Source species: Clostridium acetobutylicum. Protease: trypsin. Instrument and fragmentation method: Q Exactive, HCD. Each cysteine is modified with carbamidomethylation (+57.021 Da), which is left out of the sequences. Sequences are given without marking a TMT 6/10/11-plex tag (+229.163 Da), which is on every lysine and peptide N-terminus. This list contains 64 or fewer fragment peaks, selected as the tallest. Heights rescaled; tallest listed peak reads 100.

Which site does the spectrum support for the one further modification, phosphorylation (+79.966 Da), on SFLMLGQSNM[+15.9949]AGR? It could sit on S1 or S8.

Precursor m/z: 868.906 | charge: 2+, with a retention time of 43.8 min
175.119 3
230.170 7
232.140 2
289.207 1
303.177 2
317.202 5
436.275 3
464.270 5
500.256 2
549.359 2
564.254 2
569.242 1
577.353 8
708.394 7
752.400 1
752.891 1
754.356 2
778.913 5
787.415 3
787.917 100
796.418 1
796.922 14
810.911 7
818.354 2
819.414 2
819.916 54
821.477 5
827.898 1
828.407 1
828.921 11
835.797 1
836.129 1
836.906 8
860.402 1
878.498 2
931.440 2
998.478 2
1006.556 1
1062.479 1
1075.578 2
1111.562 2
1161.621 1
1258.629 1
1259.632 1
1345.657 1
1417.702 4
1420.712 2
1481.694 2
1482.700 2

The ions b1 at 317.202, b3 at 577.353 and b4 at 708.394 fit S8 and not S1. Modification site S8, peptide SFLMLGQS[+79.9663]NM[+15.9949]AGR.

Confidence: 0.99
Peak annotations:
- p-H3PO4++, 819.92
- b3, 577.35
- p-CH4SO++, 836.91
- b4, 708.39
- whole tag, 230.17
- b1, 317.20
- b5, 821.48
- b2, 464.27
- y1, 175.12
- a2, 436.28
- y8-H3PO4, 818.35
- a3, 549.36
- y3, 303.18
- y5, 564.25
- b6, 878.50
- y2, 232.14
- b8-H3PO4, 1075.58
- y5-CH4SO, 500.26
- y9-H3PO4, 931.44
- b7, 1006.56
- y10-H3PO4, 1062.48
- a1, 289.21